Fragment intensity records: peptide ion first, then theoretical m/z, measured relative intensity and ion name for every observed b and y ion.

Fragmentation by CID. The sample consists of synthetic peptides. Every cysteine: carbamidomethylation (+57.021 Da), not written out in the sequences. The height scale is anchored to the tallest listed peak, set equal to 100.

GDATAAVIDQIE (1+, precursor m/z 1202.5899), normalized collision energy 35
1. [487.215]=1 [b6]
2. [586.283]=8 [b7]
3. [617.314]=4 [y5]
4. [699.367]=16 [b8]
5. [716.383]=3 [y6]
6. [787.420]=2 [y7]
7. [814.394]=8 [b9]
8. [858.457]=1 [y8]
9. [942.453]=35 [b10]
10. [1030.542]=1 [y10]
11. [1055.537]=100 [b11]

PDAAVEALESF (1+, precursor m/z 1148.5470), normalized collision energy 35
1. [355.161]=4 [b4]
2. [454.230]=7 [b5]
3. [583.272]=20 [b6]
4. [654.309]=34 [b7]
5. [695.325]=6 [y6]
6. [767.393]=55 [b8]
7. [794.393]=2 [y7]
8. [896.436]=100 [b9]
9. [936.467]=3 [y9]
10. [983.468]=93 [b10]

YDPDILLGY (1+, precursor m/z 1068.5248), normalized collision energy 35
1. [465.271]=3 [y4]
2. [491.177]=1 [b4]
3. [578.355]=1 [y5]
4. [604.261]=13 [b5]
5. [717.345]=38 [b6]
6. [790.435]=22 [y7]
7. [830.429]=100 [b7]
8. [887.451]=53 [b8]

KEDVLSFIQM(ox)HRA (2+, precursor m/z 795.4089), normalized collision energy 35
1. [258.145]=4 [b2]
2. [373.172]=5 [b3]
3. [383.215]=5 [y3]
4. [459.734]=2 [y7²⁺]
5. [466.758]=5 [b8²⁺]
6. [472.240]=5 [b4]
7. [503.250]=2 [y8²⁺]
8. [530.250]=7 [y4]
9. [530.787]=4 [b9²⁺]
10. [559.792]=4 [y9²⁺]
11. [585.324]=11 [b5]
12. [609.327]=4 [y10²⁺]
13. [658.309]=20 [y5]
14. [666.840]=14 [y11²⁺]
15. [672.356]=9 [b6]
16. [731.361]=16 [y12²⁺]
17. [750.885]=100 [b12²⁺]
18. [771.393]=11 [y6]
19. [819.425]=4 [b7]
20. [918.461]=12 [y7]
21. [932.509]=9 [b8]
22. [1005.493]=30 [y8]
23. [1060.567]=7 [b9]
24. [1118.578]=14 [y9]
25. [1207.603]=2 [b10]
26. [1217.646]=7 [y10]
27. [1332.673]=2 [y11]
28. [1344.662]=4 [b11]
29. [1461.715]=4 [y12]